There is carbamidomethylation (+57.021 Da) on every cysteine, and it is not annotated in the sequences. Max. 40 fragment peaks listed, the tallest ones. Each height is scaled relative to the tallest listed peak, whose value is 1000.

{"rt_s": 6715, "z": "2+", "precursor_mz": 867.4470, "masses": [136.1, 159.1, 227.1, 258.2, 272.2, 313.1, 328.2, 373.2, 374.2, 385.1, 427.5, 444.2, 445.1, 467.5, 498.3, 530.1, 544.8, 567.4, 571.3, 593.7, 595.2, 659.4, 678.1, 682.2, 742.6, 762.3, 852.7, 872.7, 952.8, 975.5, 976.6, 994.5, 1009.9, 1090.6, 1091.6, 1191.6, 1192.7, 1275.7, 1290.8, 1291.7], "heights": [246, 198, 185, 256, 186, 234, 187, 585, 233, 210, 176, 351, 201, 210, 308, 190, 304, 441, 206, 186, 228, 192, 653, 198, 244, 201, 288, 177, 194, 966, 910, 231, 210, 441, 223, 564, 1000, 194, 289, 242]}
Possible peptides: {"AWDAVTDPTVGFLVSR": "90%"}
Elemental formula: C79H120N20O24
Theoretical neutral mass: 1732.8784 Da
Cleavages seen: 6 of 15
Neutral mass: 1732.879 Da
Order taken from the database: A1-W2, P8-R16
Peak assignments: 975.5 = y9; 1090.6 = y10; 1191.6 = y11; 1290.8 = y12; 258.2 = b2; 373.2 = b3; 444.2 = b4; 159.1 = imm. W; 1091.6 = y10 isotope; 1291.7 = y12 isotope

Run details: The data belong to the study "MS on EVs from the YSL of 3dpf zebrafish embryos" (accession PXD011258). Sample origin: Danio rerio. Sample conditions: material: extracellular vesicles. Enzyme: trypsin. Fragment spectra were generated by HCD and measured on LTQ Orbitrap. Expect fragment mass errors of up to 0.5 m/z.